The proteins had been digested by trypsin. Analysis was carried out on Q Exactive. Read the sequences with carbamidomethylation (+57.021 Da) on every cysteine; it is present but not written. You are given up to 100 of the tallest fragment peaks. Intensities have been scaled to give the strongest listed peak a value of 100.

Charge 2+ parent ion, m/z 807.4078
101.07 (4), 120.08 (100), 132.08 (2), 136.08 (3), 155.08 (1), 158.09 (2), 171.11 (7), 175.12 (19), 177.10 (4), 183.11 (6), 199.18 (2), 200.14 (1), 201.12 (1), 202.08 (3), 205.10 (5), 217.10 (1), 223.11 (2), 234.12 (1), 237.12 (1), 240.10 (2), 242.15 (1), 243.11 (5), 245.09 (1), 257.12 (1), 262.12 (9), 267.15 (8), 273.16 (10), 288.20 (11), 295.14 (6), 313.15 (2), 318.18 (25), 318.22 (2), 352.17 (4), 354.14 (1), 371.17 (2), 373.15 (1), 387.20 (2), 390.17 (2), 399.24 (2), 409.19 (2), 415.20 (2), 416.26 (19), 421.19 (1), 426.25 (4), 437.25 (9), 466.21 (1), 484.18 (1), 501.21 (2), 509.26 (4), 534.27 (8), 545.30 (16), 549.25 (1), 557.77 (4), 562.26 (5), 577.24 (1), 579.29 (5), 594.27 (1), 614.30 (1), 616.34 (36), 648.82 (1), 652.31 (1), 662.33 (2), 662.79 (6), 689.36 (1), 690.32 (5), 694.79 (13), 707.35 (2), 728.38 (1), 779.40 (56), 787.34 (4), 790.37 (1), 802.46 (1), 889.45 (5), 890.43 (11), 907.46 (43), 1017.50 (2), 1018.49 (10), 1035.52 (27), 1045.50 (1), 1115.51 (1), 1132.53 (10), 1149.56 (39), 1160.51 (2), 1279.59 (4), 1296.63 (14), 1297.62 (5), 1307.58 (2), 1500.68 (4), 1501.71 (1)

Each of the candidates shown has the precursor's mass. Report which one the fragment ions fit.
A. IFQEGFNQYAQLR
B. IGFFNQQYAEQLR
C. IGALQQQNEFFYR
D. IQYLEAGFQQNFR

B = IGFFNQQYAEQLR.

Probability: 99%
Assigned peaks: Imm-F = 120.08; y6+ = 779.40; y7+ = 907.46; y9+ = 1149.56; y5+ = 616.34; y8+ = 1035.52; b3+ = 318.18; y3+ = 416.26; y1+ = 175.12; y4+ = 545.30; y10+ = 1296.63; y7-NH3+ = 890.43; y2+ = 288.20; y9-NH3+ = 1132.53; y8-NH3+ = 1018.49; int. FN = 262.12; int. FF-CO = 267.15; b2+ = 171.11; int. FF = 295.14; b5-NH3+ = 562.26; int. NQ = 243.11; int. GF = 205.10; b6-NH3+ = 690.32; b5+ = 579.29; y7-H2O+ = 889.45; int. GF-CO = 177.10; int. GFF = 352.17; Imm-Q = 101.07; y8-H2O++ = 509.26; Imm-Y = 136.08; int. FNQ = 390.17; int. FFN = 409.19; b6+ = 707.35; y3-NH3+ = 399.24; y1-NH3+ = 158.09; int. NQQ = 371.17; y8-H2O+ = 1017.50; int. GFFN = 466.21; y10++ = 648.82; int. QQ = 257.12; int. FN-CO = 234.12; int. QL = 242.15